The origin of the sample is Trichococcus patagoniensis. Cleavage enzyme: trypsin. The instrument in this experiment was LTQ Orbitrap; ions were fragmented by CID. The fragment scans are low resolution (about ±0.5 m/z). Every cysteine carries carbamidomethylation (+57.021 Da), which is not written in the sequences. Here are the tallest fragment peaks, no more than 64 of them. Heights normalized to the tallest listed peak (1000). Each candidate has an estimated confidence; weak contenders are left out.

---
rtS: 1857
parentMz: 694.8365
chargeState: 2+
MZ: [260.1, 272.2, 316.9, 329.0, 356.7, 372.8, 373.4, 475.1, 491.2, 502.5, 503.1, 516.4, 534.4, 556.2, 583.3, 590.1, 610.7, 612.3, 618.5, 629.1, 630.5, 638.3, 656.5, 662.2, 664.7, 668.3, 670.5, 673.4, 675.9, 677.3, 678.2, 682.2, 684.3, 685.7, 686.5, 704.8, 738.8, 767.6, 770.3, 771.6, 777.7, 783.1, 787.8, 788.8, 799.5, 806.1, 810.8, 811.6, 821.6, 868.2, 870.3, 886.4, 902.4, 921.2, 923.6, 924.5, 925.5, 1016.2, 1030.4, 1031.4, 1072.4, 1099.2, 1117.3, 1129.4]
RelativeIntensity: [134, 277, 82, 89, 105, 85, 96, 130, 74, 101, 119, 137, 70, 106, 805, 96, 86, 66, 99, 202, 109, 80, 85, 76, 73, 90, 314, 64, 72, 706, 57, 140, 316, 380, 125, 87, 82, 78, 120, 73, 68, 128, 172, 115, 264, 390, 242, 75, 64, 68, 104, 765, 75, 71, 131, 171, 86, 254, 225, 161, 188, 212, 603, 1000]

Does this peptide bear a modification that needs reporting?
No reportable modification.

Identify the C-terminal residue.
Residue: arginine (R).

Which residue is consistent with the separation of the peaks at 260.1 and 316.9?
Delta = 56.8; match: glycine (G) (residue mass 57.0).

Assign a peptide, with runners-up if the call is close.
MQGWSDTPLTPR (99%)

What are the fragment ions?
260.1: b2; 272.2: y2; 316.9: b3; 475.1: a4; 503.1: b4; 583.3: y5; 590.1: b5; 684.3: y6; 685.7: prec-H2O++; 799.5: y7; 806.1: b7; 868.2: y8-H2O; 886.4: y8; 1016.2: b9; 1072.4: y9; 1117.3: b10; 1129.4: y10

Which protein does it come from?
Putative phosphoglycerate mutase (C8U37_105174, A0A2T5IN77), residues 23 to 34.